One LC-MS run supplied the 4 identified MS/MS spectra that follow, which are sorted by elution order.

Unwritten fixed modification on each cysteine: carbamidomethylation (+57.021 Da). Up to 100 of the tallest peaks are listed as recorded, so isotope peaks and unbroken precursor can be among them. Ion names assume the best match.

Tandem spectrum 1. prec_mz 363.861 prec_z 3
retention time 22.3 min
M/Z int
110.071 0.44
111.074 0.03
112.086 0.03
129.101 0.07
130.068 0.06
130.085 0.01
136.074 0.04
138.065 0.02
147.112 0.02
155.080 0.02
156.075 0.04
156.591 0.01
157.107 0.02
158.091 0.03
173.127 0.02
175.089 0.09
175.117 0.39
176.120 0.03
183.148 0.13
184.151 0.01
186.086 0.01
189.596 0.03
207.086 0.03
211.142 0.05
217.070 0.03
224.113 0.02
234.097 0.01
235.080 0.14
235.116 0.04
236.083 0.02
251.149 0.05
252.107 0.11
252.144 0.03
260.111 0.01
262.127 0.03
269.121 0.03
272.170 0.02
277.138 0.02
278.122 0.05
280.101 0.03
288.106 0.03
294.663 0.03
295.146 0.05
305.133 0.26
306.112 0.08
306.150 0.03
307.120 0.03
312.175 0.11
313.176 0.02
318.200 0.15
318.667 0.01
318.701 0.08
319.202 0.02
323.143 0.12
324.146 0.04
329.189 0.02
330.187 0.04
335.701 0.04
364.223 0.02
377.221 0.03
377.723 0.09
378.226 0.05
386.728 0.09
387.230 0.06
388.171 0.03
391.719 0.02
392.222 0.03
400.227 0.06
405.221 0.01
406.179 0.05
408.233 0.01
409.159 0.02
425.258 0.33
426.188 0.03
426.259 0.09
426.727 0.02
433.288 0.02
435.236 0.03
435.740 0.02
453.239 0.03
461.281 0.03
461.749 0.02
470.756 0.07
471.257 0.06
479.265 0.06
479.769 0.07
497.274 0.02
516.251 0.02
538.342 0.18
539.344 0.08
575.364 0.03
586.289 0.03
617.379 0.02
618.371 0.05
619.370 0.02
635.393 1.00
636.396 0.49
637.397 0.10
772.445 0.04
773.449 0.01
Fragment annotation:
m/z 175.117: y1
m/z 312.175: y2
m/z 156.591: y2²⁺
m/z 425.258: y3
m/z 538.342: y4
m/z 635.393: y5
m/z 318.200: y5²⁺
m/z 772.445: y6
m/z 386.728: y6²⁺
m/z 479.265: y8²⁺
m/z 157.107: y1-H2O
m/z 158.091: y1-NH3
m/z 295.146: y2-NH3
m/z 408.233: y3-NH3
m/z 618.371: y5-NH3
m/z 435.236: y7-NH3²⁺
m/z 470.756: y8-NH3²⁺
m/z 175.089: a2
m/z 183.148: internal PL-CO
m/z 186.086: internal AN
m/z 211.142: internal PL
m/z 224.113: internal NH-CO
m/z 235.116: internal HP
m/z 251.149: internal LH
m/z 252.107: internal NH
m/z 323.143: internal ANH
m/z 461.281: internal HPLL
m/z 110.071: imm H
m/z 112.086: imm R-NH3
m/z 111.074: imm H M+1
m/z 176.120: y1 M+1
m/z 184.151: internal PL-CO M+1
m/z 313.176: y2 M+1
m/z 318.701: y5²⁺ M+1
m/z 319.202: y5²⁺ M+2
m/z 324.146: internal ANH M+1
m/z 387.230: y6²⁺ M+1
m/z 426.259: y3 M+1
m/z 435.740: y7-NH3²⁺ M+1
m/z 471.257: y8-NH3²⁺ M+1
m/z 479.769: y8²⁺ M+1
m/z 539.344: y4 M+1
m/z 619.370: y5-NH3 M+1
m/z 636.396: y5 M+1
m/z 637.397: y5 M+2
m/z 773.449: y6 M+1
Call: MANHPLLHR selected as M+1
Confidence: good, 90%
Next best: none in contention
Bonds covered: 7 of 8

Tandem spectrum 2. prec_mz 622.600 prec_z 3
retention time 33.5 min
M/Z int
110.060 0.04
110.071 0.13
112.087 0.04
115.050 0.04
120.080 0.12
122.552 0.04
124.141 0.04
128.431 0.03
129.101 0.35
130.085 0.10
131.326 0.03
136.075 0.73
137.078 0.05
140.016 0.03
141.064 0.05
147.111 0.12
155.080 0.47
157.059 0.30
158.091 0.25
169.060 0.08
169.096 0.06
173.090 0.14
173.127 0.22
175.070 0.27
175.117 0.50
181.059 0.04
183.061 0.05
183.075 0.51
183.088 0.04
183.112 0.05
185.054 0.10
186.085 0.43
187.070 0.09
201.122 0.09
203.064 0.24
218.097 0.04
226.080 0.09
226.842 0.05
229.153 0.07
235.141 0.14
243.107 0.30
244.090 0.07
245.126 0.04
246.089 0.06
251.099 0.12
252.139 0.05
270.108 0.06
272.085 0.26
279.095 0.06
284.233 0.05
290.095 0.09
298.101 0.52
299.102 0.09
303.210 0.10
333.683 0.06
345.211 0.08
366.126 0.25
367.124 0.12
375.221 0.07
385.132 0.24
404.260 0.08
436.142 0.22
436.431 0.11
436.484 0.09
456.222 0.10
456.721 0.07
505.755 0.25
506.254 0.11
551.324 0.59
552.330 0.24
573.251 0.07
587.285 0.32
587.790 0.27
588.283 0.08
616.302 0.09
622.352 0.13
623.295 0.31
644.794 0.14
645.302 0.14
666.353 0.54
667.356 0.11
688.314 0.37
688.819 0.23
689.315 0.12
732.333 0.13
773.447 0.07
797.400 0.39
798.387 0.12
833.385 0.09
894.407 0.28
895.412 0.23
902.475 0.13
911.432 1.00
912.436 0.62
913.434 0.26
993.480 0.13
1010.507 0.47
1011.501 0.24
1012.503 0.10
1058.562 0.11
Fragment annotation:
m/z 175.117: y1
m/z 303.210: y2
m/z 404.260: y3
m/z 551.324: y4
m/z 666.353: y5
m/z 333.683: y5²⁺
m/z 797.400: y6
m/z 911.432: y7
m/z 456.222: y7²⁺
m/z 1010.507: y8
m/z 505.755: y8²⁺
m/z 587.285: y9²⁺
m/z 644.794: y10²⁺
m/z 688.314: y11²⁺
m/z 158.091: y1-NH3
m/z 894.407: y7-NH3
m/z 993.480: y8-NH3
m/z 183.075: b2-H2O
m/z 298.101: b3-H2O
m/z 385.132: b4-H2O
m/z 173.090: a2
m/z 157.059: internal SS-H2O
m/z 175.070: internal SS
m/z 185.054: internal DS-H2O
m/z 187.070: internal AD
m/z 203.064: internal DS
m/z 246.089: internal NM
m/z 251.099: internal DY-CO
m/z 272.085: internal DSS-H2O
m/z 279.095: internal DY
m/z 290.095: internal DSS
m/z 366.126: internal SDY
m/z 112.087: imm R-NH3
m/z 120.080: imm F
m/z 136.075: imm Y
m/z 137.078: imm Y M+1
m/z 299.102: b3-H2O M+1
m/z 456.721: y7²⁺ M+1
m/z 506.254: y8²⁺ M+1
m/z 552.330: y4 M+1
m/z 587.790: y9²⁺ M+1
m/z 645.302: y10²⁺ M+1
m/z 667.356: y5 M+1
m/z 688.819: y11²⁺ M+1
m/z 689.315: y11²⁺ M+2
m/z 895.412: y7-NH3 M+1
m/z 912.436: y7 M+1
m/z 913.434: y7 M+2
m/z 1011.501: y8 M+1
m/z 1012.503: y8 M+2
Call: EADSSSDYVNMDFTKR selected as M+1
Confidence: good, 90%
Next best: none in contention
Bonds covered: 11 of 15

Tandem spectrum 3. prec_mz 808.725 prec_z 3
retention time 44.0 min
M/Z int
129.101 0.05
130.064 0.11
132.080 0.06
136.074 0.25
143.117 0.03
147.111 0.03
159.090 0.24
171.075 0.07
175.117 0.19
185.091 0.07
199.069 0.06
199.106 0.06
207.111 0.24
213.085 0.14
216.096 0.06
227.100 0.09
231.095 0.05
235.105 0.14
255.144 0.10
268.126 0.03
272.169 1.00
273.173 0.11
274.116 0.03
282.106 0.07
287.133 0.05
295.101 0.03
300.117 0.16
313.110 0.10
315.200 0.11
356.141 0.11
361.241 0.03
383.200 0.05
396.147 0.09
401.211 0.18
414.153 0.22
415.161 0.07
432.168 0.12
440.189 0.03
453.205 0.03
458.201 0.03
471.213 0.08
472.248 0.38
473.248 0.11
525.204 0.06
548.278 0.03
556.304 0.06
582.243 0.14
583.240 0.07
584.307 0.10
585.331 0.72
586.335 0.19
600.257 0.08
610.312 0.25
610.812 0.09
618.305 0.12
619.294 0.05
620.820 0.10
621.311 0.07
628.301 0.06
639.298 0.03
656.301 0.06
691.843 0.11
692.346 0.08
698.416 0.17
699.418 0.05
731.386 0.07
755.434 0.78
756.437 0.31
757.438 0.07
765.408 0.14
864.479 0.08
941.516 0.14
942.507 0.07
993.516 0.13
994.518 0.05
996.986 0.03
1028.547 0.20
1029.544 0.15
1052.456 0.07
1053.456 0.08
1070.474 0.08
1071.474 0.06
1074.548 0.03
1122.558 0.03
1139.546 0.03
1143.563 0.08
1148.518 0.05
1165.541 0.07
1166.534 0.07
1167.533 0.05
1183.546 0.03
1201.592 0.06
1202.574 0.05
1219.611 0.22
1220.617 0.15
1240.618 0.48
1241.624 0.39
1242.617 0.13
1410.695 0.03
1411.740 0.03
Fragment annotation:
m/z 175.117: y1
m/z 272.169: y2
m/z 401.211: y3
m/z 472.248: y4
m/z 585.331: y5
m/z 698.416: y6
m/z 755.434: y7
m/z 941.516: y8
m/z 1028.547: y9
m/z 1143.563: y10
m/z 1240.618: y11
m/z 620.820: y11²⁺
m/z 432.168: b4
m/z 600.257: b6
m/z 1070.474: b11
m/z 1183.546: b12
m/z 255.144: y2-NH3
m/z 383.200: y3-H2O
m/z 199.069: b2-H2O
m/z 313.110: b3-H2O
m/z 414.153: b4-H2O
m/z 582.243: b6-H2O
m/z 1052.456: b11-H2O
m/z 1053.456: b11-NH3
m/z 1165.541: b12-H2O
m/z 1166.534: b12-NH3
m/z 185.091: internal PS
m/z 199.106: internal TP
m/z 213.085: internal PD
m/z 216.096: internal NT
m/z 227.100: internal EP
m/z 274.116: internal SW
m/z 282.106: internal PDS-H2O
m/z 287.133: internal TQG
m/z 300.117: internal PDS
m/z 471.213: internal PSTQG
m/z 656.301: internal PDSWGI
m/z 159.090: imm W
m/z 273.173: y2 M+1
m/z 415.161: b4-H2O M+1
m/z 473.248: y4 M+1
m/z 586.335: y5 M+1
m/z 699.418: y6 M+1
m/z 756.437: y7 M+1
m/z 757.438: y7 M+2
m/z 1029.544: y9 M+1
m/z 1071.474: b11 M+1
m/z 1167.533: b12-NH3 M+1
m/z 1241.624: y11 M+1
m/z 1242.617: y11 M+2
Call: ESNTPAPSTQGLPDSWGIIAEPR selected as M+1
Confidence: good, 90%
Next best: none in contention
Bonds covered: 14 of 22

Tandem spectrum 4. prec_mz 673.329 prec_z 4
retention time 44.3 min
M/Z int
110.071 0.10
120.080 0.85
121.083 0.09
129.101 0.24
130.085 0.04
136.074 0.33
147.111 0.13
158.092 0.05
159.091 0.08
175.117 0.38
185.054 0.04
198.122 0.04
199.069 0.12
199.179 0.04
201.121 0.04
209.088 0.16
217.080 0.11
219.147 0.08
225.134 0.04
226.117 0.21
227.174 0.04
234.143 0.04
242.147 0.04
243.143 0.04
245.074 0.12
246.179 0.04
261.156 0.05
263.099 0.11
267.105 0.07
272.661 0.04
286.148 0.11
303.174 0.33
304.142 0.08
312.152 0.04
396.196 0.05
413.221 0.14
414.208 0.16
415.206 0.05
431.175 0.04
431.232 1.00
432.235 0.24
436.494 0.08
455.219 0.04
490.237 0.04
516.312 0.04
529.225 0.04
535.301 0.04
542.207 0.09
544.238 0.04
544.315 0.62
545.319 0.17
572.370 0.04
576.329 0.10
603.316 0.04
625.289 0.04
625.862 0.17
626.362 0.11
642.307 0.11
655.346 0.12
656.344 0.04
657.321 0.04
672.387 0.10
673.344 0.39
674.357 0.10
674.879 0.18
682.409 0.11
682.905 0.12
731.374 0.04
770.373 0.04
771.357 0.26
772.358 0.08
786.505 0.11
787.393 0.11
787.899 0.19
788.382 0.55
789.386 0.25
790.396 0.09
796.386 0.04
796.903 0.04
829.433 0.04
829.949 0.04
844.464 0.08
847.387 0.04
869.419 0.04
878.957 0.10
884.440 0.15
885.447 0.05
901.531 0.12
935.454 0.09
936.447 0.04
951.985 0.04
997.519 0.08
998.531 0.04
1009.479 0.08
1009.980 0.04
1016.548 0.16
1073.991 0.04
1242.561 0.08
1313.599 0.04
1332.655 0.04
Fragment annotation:
m/z 175.117: y1
m/z 303.174: y2
m/z 431.232: y3
m/z 544.315: y4
m/z 272.661: y4²⁺
m/z 788.382: y6
m/z 935.454: y7
m/z 1242.561: y10
m/z 1313.599: y11
m/z 243.143: b2
m/z 455.219: b4
m/z 771.357: b7
m/z 884.440: b8
m/z 997.519: b9
m/z 796.386: b21³⁺
m/z 158.092: y1-NH3
m/z 286.148: y2-NH3
m/z 413.221: y3-H2O
m/z 414.208: y3-NH3
m/z 655.346: y5-H2O
m/z 770.373: y6-H2O
m/z 225.134: b2-H2O
m/z 226.117: b2-NH3
m/z 625.289: b6-H2O
m/z 787.393: b15-H2O²⁺
m/z 869.419: b16-NH3²⁺
m/z 199.179: internal LI-CO
m/z 217.080: internal DE-CO
m/z 227.174: internal LI
m/z 242.147: internal QL
m/z 245.074: internal DE
m/z 263.099: internal FD
m/z 267.105: internal EH
m/z 529.225: internal PDSTQ
m/z 642.307: internal PDSTQL
m/z 110.071: imm H
m/z 120.080: imm F
m/z 136.074: imm Y
m/z 121.083: imm F M+1
m/z 432.235: y3 M+1
m/z 545.319: y4 M+1
m/z 656.344: y5-H2O M+1
m/z 772.358: b7 M+1
m/z 787.899: b15-H2O²⁺ M+1
m/z 789.386: y6 M+1
m/z 790.396: y6 M+2
m/z 885.447: b8 M+1
m/z 998.531: b9 M+1
Call: NKPDSTQLILEHAGSYFDEIQQR selected as M+1
Confidence: good, 90%
Next best: none in contention
Bonds covered: 13 of 22

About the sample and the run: Organism of origin: Homo sapiens. Digestion of the proteins employed trypsin. Fragmentation was carried out by HCD.